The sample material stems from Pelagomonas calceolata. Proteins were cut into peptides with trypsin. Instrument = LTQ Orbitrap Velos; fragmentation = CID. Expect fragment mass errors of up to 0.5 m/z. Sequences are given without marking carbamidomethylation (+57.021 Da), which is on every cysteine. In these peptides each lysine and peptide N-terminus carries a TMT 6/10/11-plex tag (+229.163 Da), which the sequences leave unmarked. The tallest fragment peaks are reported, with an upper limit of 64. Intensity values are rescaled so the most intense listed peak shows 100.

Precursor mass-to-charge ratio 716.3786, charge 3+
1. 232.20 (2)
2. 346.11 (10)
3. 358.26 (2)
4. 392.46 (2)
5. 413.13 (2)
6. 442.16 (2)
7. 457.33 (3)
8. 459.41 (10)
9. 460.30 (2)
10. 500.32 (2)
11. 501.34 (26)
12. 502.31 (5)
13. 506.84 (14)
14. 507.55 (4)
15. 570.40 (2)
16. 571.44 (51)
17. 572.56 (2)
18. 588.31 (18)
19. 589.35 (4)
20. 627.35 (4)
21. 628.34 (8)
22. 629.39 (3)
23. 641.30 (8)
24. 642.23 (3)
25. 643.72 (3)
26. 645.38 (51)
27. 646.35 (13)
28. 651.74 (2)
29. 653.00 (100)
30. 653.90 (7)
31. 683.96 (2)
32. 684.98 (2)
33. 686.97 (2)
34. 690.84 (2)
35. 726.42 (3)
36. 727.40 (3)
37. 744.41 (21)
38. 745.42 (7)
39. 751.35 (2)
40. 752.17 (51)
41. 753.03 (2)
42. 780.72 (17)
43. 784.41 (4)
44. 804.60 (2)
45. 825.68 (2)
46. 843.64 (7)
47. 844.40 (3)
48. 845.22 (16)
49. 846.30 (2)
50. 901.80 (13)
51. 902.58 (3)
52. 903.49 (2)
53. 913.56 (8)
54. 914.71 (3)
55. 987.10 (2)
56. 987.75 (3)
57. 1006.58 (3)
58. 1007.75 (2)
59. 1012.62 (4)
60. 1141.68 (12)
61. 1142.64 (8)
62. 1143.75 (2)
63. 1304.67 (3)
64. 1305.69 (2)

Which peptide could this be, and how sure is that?
SLAPGEEVEYVVGELNGR, probability 99%

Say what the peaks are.
232.20 y(2) | 346.11 y(3) | 459.41 y(4) | 460.30 y(4) M+1 | 501.34 b(3) | 502.31 b(3) M+1 | 506.84 b(8) 2+ | 571.44 b(9) 2+ | 588.31 y(5) | 589.35 y(5) M+1 | 627.35 y(6)-H2O | 628.34 y(6)-NH3 | 629.39 y(6)-NH3 M+1 | 645.38 y(6) | 646.35 y(6) M+1 | 653.00 b(10) 2+ | 726.42 y(7)-H2O | 727.40 y(7)-NH3 | 744.41 y(7) | 745.42 y(7) M+1 | 752.17 b(12) 2+ | 780.72 b(13) 2+ | 784.41 b(6) | 843.64 y(8) | 845.22 b(14) 2+ | 901.80 b(15) 2+ | 913.56 b(7) | 914.71 b(7) M+1 | 1006.58 y(9) | 1007.75 y(9) M+1 | 1012.62 b(8) | 1141.68 b(9) | 1142.64 b(9) M+1 | 1304.67 b(10) | 1305.69 b(10) M+1

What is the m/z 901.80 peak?
The annotation at m/z 901.80 is b(15) 2+, which stands for the first 15 residues (SLAPGEEVEYVVGEL), charge 2+.

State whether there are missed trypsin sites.
There are none.

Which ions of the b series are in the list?
b3, b6, b7, b8, b9, b10, b12, b13, b14 and b15.